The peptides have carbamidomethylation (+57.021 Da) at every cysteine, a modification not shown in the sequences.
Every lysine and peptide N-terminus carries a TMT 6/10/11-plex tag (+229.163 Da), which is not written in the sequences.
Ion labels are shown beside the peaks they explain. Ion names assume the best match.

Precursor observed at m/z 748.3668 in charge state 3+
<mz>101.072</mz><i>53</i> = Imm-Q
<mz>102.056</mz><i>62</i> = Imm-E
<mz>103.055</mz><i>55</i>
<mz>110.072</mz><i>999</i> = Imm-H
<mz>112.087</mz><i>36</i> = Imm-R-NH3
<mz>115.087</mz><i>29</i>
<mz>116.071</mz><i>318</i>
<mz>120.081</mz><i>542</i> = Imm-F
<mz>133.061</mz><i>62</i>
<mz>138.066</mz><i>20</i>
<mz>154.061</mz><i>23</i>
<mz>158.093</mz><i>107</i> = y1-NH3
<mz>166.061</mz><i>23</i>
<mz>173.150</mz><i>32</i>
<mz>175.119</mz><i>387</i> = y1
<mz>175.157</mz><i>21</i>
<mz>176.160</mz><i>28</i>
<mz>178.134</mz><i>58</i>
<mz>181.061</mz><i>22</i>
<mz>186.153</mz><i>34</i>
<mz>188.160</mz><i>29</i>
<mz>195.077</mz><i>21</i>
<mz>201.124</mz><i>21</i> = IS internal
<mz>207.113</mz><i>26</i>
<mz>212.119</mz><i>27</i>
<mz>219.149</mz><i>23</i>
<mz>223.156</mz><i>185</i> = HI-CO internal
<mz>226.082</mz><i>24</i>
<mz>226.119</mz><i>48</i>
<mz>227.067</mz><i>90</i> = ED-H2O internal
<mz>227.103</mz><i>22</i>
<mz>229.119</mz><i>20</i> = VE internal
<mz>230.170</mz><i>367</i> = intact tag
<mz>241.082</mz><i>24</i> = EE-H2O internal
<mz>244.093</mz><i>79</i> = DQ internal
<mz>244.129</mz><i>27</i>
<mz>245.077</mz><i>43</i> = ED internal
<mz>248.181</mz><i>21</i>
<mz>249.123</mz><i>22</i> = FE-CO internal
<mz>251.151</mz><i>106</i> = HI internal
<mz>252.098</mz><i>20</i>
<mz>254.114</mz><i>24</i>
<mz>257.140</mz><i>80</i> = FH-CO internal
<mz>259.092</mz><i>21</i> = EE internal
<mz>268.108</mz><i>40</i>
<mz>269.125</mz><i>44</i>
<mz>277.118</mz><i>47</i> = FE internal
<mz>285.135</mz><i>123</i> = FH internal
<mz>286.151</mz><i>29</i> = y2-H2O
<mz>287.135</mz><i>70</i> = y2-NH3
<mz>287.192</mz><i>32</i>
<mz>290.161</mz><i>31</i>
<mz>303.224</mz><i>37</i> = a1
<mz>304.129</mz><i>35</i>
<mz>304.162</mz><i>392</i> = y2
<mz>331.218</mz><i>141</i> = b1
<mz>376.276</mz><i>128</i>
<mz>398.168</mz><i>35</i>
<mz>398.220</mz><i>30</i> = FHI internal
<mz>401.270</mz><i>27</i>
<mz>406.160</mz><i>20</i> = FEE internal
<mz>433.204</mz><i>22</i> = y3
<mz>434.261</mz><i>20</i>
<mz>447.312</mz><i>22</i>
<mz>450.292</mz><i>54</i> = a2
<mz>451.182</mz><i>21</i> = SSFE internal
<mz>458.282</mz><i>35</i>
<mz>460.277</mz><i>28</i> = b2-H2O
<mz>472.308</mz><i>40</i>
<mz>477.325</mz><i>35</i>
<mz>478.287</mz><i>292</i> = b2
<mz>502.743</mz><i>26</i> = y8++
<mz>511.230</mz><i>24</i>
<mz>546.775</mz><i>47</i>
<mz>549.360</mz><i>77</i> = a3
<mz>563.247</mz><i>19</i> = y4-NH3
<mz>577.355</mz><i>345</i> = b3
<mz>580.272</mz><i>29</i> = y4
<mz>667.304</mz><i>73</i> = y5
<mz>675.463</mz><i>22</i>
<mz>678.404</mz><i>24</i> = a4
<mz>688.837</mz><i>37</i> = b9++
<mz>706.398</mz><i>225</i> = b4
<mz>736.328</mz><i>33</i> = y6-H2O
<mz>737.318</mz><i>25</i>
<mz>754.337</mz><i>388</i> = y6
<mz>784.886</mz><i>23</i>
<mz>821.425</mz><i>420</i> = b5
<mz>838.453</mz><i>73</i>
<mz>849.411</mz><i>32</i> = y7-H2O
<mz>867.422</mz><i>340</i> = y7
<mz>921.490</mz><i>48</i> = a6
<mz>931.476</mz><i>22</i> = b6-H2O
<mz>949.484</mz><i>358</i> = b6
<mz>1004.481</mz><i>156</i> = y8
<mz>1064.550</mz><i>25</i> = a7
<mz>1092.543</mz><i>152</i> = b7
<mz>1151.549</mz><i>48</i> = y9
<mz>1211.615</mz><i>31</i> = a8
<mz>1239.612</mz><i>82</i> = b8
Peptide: TFVEDQE(me)FHISSFEER (0.90)
Formula: C98[13C]4H148N23[15N]O33; Calculated monoisotopic mass: 2242.0745 Da; Mass error: +1.8 ppm; Cleavages seen: 15 of 15; Protein: Titin (Ttn, A2ASS6); Position in protein: 1240-1255; Species: Mus musculus; Observed mass: 2242.079 Da; Residues whose order the peaks leave open: none

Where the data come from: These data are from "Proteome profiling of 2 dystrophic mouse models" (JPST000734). The biological material was derived from Mus musculus. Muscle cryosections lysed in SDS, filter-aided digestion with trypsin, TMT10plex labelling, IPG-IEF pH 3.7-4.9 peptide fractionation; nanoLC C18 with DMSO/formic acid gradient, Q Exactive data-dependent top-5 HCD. The sample: strain: C57BL/6 background; material: tibialis anterior muscle; health: mixed: healthy and Duchenne muscular dystrophy models; multiplexed genotypes: wild type, mdx, mdx52 (3 mice each); fraction: IEF fraction 40. The digest was prepared with trypsin. Instrument = Q Exactive; fragmentation = HCD.